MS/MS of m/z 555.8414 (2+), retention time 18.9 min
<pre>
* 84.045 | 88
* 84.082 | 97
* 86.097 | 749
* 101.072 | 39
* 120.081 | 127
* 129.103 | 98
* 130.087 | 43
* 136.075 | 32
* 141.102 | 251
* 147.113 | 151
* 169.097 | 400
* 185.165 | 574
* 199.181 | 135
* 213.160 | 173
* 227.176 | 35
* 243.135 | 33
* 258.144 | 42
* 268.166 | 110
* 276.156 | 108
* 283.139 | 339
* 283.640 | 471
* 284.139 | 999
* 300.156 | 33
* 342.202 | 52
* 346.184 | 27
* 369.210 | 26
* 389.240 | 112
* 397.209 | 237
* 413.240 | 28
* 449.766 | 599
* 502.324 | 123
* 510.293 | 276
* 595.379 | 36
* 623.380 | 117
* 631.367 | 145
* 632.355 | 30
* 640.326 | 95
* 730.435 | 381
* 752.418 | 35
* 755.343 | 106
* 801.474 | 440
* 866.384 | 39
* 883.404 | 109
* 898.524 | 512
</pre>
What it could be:
1. VLPAVEILEK (prob. 99%)
Modifications: none
Error: -1.2 ppm
Backbone bonds with an ion: 8 of 9
Order not fixed by the main ion series: V1-L2
Annotated peaks:
| m/z | ion |
|---|---|
| 147.113 | y1 |
| 276.156 | y2 |
| 389.240 | y3 |
| 502.324 | y4 |
| 631.367 | y5 |
| 730.435 | y6 |
| 801.474 | y7 |
| 898.524 | y8 |
| 449.766 | y8^2 |
| 213.160 | b2 |
| 129.103 | y1-H2O |
| 130.087 | y1-NH3 |
| 258.144 | y2-H2O |
| 185.165 | a2 |
| 141.102 | int PA-CO |
| 169.097 | int PA |
| 199.181 | int IL-CO |
| 227.176 | int IL |
| 243.135 | int EI |
| 268.166 | int PAV |
| 300.156 | int AVE |
| 342.202 | int VEI |
| 397.209 | int PAVE |
| 413.240 | int AVEI |
| 510.293 | int PAVEI |
| 623.380 | int PAVEIL |
| 84.045 | Imm-E-H2O |
| 84.082 | Imm-K-NH3 |
| 86.097 | Imm-L/I |

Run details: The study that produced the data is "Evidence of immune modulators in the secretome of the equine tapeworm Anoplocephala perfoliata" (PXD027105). Conditions of this sample: organism: Anoplocephala perfoliata; material: excretory-secretory products (culture supernatant of adult worms); medium: supplemented DMEM; time: 5 h in vitro maintenance. The digestion used trypsin. The peptides were measured on Q Exactive HF.